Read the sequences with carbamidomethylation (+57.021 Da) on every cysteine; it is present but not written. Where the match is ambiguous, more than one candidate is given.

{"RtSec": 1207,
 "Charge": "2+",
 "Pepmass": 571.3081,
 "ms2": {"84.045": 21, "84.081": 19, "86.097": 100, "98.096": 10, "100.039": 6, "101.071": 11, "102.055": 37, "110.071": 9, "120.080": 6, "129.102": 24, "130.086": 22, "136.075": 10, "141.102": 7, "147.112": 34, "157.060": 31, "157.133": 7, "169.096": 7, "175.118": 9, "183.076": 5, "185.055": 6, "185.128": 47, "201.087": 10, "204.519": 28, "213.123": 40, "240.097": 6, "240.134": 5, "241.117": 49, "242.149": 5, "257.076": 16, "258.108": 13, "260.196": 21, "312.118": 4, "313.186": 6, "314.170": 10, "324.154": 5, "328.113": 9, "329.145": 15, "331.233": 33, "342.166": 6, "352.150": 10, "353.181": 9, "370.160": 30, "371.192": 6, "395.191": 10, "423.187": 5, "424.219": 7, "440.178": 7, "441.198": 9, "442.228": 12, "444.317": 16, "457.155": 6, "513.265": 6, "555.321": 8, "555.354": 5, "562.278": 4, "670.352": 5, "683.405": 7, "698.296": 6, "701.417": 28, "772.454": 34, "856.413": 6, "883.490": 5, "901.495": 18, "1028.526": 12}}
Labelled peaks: imm E-18 (84.045); imm K-17 (84.081); imm L/I (86.097); imm E (102.055); y1-18 (129.102); y1-17 (130.086); y1 (147.112); internal AAD (258.108); y2 (260.196); internal AADA (329.145); internal ADAL (371.192); b4-18 (423.187); b4 (441.198); y4 (444.317); y7-18 (683.405); b7 (698.296); y7 (701.417)
Match: (+26.02)-AVDEAADALLK - 0.35
Measured neutral mass: 1140.602 Da

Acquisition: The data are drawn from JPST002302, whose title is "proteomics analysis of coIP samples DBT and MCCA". Derived from Mus musculus. The sample: treatment: anti-MCCA antibody pull-down. Protein cleavage by trypsin. Instrument: Q Exactive (fragmentation by HCD).